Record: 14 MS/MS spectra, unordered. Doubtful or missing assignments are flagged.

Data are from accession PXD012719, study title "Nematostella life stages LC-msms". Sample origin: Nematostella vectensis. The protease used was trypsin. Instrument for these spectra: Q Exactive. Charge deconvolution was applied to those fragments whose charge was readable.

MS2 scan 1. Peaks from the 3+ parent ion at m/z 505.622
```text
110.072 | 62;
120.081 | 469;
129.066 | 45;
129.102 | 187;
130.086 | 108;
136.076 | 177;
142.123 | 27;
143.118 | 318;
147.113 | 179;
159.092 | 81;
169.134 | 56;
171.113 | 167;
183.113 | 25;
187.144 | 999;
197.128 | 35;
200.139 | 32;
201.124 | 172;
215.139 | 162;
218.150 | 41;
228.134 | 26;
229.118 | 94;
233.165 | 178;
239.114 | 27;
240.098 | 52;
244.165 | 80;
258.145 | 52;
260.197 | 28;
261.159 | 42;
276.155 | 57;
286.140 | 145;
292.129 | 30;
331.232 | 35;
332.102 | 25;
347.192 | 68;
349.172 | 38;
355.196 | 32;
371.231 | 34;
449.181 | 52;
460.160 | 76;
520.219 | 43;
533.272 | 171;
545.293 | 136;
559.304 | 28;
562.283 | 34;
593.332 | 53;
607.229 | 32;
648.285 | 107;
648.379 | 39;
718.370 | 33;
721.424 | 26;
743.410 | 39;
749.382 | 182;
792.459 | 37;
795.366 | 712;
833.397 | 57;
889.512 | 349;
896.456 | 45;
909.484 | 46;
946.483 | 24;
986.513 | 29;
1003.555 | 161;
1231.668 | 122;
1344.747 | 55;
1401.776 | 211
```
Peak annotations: none
Call: none found

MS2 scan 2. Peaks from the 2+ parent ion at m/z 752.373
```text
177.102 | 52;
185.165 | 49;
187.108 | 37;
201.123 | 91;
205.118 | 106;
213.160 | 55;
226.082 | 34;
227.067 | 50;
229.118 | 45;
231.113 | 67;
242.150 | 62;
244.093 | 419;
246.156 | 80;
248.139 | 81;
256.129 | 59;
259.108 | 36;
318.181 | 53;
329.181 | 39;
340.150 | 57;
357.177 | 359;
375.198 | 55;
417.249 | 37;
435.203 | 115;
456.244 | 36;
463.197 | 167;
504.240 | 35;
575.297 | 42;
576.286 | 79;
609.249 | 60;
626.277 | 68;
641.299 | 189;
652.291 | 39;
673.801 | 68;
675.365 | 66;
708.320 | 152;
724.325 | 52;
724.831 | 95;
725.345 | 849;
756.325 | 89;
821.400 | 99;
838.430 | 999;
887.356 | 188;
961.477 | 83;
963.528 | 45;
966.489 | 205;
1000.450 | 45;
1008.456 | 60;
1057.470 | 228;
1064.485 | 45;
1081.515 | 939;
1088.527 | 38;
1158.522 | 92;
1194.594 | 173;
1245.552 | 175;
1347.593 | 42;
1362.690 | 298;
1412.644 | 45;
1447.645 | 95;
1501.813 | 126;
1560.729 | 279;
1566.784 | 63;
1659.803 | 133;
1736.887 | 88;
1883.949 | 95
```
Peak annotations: none
Call: no peptide assigned

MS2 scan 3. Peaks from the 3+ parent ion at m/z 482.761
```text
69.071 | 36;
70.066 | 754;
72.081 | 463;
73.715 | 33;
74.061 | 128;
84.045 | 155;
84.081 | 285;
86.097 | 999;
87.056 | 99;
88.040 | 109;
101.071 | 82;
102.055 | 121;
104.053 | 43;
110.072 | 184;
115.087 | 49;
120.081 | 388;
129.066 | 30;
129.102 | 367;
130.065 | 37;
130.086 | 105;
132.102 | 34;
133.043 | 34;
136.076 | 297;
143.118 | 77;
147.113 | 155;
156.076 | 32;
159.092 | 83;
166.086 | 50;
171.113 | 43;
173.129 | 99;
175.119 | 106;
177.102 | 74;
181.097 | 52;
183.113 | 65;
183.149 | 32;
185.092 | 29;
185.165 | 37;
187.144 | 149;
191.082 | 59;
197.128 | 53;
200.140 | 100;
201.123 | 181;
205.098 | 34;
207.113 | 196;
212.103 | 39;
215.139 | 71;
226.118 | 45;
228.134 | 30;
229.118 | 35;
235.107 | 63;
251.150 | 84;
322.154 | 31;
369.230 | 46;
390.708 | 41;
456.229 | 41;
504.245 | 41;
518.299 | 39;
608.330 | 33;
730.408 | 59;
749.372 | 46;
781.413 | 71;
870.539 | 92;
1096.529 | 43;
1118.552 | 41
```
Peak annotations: none
Call: unidentified

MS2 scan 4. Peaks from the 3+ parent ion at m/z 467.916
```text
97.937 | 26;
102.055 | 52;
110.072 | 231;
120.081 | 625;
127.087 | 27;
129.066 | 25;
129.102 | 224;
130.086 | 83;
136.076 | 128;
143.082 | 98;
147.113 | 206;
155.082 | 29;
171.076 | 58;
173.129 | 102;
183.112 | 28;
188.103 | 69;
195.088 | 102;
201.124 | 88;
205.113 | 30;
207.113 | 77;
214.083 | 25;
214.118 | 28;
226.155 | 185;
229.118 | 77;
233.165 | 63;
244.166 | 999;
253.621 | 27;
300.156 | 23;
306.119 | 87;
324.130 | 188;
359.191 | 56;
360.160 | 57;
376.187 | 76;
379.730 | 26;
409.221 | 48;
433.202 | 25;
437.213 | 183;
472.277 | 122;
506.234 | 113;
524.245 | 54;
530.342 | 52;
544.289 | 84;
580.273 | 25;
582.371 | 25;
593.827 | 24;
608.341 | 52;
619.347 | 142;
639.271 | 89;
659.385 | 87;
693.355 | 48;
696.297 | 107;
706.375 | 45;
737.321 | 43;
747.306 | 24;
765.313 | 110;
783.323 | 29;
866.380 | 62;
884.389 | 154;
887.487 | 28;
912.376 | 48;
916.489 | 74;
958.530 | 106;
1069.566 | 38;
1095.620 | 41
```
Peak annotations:
- y1, 147.113
- y4, 530.342
- y5, 659.385
- y6^2, 379.730
- y7, 887.487
- y8, 958.530
- y9^2, 544.289
- y10^2, 593.827
- y1-H2O, 129.102
- y1-NH3, 130.086
- y9-H2O, 1069.566
- a2, 188.103
- E immonium, 102.055
Call: NTVEAEVENLRK [90%]
Theoretical neutral mass: 1400.7260 Da

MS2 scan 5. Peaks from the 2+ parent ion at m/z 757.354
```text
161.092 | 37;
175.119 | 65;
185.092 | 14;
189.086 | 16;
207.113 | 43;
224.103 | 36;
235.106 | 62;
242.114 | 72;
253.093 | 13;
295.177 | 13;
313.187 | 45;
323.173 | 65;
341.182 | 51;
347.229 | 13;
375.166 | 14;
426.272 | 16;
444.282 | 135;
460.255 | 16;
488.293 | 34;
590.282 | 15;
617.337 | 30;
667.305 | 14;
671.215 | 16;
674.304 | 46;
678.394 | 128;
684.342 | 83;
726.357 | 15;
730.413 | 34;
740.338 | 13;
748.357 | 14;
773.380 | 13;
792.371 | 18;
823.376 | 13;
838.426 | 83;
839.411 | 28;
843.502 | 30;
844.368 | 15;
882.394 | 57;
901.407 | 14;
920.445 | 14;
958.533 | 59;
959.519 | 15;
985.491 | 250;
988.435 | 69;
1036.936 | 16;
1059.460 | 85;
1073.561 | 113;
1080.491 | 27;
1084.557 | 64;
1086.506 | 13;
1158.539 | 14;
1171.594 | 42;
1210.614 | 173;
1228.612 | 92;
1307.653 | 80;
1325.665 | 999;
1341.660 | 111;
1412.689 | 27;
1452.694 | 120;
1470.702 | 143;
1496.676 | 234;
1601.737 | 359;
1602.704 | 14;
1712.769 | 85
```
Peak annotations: none
Call: unknown

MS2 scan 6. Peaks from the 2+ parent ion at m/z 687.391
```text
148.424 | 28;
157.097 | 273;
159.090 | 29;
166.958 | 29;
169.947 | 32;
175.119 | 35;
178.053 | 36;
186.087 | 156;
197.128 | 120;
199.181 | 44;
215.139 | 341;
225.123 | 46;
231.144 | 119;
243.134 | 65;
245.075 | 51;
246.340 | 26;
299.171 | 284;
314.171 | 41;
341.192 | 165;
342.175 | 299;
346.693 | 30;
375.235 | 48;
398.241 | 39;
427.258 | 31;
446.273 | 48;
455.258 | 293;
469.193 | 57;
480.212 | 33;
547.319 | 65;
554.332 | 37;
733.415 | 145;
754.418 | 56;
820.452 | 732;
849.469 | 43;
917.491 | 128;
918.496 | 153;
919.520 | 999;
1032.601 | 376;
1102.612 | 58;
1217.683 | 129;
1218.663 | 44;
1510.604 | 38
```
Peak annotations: none
Call: no confident match

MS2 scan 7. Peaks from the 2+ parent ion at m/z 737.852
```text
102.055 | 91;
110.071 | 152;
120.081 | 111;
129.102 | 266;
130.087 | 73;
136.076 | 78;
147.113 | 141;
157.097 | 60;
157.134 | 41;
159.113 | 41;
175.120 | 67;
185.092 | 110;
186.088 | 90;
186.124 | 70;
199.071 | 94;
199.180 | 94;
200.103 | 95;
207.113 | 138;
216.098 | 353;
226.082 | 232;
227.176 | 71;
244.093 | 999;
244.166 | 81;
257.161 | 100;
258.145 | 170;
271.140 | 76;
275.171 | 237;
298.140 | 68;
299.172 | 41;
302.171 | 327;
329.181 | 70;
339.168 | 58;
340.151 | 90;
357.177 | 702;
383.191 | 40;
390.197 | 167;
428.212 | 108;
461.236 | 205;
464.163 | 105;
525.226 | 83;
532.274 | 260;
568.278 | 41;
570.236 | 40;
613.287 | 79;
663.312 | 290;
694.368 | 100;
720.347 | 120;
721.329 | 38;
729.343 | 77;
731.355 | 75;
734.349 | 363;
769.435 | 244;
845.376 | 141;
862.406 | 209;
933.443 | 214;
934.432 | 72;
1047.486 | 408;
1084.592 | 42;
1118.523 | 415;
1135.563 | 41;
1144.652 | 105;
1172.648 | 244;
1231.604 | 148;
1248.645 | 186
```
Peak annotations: none
Call: no confident match

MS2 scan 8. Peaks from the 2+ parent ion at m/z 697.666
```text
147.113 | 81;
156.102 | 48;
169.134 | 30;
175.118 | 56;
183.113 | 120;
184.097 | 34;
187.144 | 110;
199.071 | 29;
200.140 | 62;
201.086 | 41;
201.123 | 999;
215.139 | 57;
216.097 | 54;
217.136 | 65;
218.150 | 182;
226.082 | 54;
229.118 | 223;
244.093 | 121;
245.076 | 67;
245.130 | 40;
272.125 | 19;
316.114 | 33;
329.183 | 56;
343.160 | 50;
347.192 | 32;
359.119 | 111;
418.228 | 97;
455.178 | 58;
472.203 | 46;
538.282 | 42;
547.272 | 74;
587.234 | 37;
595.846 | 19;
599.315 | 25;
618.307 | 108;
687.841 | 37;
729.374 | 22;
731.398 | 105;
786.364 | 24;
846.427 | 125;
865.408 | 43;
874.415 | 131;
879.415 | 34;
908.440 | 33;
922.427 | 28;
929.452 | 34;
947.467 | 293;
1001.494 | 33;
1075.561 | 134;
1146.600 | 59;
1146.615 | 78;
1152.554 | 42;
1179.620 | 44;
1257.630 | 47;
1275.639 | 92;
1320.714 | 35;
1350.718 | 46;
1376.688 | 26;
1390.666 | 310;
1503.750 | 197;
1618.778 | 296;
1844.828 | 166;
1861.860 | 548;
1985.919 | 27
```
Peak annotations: none
Call: unknown

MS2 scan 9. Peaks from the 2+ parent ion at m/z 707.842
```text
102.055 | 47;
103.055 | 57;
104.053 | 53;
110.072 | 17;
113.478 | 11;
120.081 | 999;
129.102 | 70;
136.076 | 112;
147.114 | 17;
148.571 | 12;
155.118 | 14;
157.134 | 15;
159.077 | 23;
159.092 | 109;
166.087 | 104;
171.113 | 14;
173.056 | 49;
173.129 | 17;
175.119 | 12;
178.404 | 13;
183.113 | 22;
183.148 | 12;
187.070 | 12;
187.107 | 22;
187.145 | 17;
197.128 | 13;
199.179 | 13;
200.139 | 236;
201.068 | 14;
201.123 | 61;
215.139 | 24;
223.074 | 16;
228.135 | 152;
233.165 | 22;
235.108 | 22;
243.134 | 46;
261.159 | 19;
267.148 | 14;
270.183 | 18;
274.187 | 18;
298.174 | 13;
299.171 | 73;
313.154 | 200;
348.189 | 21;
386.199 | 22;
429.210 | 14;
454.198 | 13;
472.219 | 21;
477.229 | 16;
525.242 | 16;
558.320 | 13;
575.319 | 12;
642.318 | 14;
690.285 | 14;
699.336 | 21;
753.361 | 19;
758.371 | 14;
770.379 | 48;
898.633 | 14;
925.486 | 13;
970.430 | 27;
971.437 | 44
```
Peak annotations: none
Call: none found

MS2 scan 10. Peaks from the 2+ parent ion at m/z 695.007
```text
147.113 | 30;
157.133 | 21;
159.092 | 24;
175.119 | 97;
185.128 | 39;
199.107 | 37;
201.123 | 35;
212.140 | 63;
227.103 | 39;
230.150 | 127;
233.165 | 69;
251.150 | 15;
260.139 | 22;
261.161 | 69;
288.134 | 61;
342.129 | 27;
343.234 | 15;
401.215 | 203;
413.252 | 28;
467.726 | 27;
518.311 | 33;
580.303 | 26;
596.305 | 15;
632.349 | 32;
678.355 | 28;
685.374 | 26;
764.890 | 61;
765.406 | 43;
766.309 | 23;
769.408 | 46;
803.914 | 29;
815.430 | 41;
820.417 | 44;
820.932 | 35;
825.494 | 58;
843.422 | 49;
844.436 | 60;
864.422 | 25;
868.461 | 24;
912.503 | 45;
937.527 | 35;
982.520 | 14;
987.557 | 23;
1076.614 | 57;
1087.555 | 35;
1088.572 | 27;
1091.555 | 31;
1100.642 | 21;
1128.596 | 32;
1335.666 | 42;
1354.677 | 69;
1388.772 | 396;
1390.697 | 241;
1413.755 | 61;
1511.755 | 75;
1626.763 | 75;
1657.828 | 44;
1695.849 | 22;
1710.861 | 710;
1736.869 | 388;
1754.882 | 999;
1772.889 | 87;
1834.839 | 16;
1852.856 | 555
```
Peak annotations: none
Call: none found

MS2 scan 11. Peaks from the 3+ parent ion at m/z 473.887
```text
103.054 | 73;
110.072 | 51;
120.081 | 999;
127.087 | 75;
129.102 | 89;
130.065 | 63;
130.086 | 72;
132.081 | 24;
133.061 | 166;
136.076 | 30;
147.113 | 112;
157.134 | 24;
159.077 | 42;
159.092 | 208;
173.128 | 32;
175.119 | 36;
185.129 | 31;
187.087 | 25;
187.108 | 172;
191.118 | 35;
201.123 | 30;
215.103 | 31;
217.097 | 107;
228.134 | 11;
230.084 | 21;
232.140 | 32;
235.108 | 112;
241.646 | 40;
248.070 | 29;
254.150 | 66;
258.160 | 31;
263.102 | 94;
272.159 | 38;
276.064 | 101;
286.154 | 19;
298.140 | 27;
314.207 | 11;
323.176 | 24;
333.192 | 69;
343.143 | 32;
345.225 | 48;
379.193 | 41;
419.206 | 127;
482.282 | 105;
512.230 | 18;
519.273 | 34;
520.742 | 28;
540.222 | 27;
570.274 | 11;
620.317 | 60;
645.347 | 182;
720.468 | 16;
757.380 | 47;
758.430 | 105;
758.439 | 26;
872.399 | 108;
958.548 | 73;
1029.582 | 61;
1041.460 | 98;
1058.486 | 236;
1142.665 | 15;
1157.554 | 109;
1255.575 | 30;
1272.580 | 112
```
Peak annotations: none
Call: no peptide assigned

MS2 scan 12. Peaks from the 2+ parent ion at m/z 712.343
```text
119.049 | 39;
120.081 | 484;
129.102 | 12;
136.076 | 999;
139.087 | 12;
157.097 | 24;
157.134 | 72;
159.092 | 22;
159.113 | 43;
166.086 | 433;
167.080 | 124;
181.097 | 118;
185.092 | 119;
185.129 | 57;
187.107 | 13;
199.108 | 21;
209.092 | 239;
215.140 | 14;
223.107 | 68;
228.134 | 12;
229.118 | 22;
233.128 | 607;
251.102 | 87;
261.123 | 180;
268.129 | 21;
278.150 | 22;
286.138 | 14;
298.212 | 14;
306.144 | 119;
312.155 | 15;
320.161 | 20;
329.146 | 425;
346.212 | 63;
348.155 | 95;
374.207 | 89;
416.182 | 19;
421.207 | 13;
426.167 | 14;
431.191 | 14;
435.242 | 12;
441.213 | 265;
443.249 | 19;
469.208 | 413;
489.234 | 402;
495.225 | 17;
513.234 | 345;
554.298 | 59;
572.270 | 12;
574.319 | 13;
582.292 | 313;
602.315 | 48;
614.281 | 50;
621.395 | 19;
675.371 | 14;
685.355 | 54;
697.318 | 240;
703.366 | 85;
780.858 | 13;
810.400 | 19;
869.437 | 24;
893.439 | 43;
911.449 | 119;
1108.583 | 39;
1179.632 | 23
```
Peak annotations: none
Call: none found

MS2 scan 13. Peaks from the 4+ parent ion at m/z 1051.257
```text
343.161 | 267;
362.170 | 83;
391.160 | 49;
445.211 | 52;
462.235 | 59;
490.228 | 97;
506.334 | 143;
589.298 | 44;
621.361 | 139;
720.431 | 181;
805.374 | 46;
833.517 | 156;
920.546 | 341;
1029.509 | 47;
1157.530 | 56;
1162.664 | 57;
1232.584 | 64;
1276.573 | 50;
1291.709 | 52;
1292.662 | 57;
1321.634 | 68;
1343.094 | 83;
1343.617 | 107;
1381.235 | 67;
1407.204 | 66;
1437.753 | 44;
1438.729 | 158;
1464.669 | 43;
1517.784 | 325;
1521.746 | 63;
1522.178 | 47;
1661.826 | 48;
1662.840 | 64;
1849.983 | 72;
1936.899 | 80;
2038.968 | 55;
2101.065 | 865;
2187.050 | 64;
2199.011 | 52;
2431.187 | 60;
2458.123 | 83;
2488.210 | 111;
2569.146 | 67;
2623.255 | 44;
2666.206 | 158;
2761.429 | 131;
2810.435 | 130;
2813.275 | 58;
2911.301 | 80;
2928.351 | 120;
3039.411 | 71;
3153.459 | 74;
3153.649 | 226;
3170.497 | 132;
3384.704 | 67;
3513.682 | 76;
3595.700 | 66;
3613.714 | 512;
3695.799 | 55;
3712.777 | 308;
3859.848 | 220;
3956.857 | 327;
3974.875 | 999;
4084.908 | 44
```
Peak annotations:
- y4, 506.334
- y5, 621.361
- y6, 720.431
- y7, 833.517
- y8, 920.546
- y10, 1162.664
- y11, 1291.709
- y13, 1517.784
- y15, 1661.826
- y17, 1936.899
- y19, 2187.050
- y25, 2928.351
- y27, 3170.497
- y31, 3613.714
- y32, 3712.777
- y33, 3859.848
- y34, 3974.875
- b3, 343.161
- b4, 490.228
- b5, 589.298
- b23^2, 1343.094
- b25, 2911.301
- b34, 3956.857
- y23-NH3, 2623.255
- y27-NH3, 3153.459
- y31-H2O, 3595.700
- y32-NH3, 3695.799
- y35-H2O, 4084.908
- a4, 462.235
- DFV internal, 362.170
- QDF internal, 391.160
- y15 isotope, 1662.840
Call: VQDFVTENVELC[Carbamidomethyl]QPDKIHIC[Carbamidomethyl]DGSPEENQSLVDFLVK [99%]
Theoretical neutral mass: 4200.9984 Da

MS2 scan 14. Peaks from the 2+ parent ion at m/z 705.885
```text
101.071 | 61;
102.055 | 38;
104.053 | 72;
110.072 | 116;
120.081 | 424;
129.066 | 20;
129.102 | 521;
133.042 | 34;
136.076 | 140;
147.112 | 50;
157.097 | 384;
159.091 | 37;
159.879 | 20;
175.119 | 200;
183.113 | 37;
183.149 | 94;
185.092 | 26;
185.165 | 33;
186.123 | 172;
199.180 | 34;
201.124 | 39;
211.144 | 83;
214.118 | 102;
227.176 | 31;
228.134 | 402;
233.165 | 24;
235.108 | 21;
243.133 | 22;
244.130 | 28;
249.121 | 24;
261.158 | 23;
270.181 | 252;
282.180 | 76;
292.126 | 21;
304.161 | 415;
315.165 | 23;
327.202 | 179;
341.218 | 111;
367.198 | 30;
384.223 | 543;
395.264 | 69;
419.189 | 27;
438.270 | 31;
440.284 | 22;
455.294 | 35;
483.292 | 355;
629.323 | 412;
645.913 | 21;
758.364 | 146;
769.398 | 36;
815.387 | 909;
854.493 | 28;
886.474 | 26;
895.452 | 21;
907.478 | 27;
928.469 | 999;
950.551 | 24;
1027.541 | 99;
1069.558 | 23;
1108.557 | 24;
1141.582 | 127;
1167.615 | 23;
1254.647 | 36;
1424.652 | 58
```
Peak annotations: none
Call: unidentified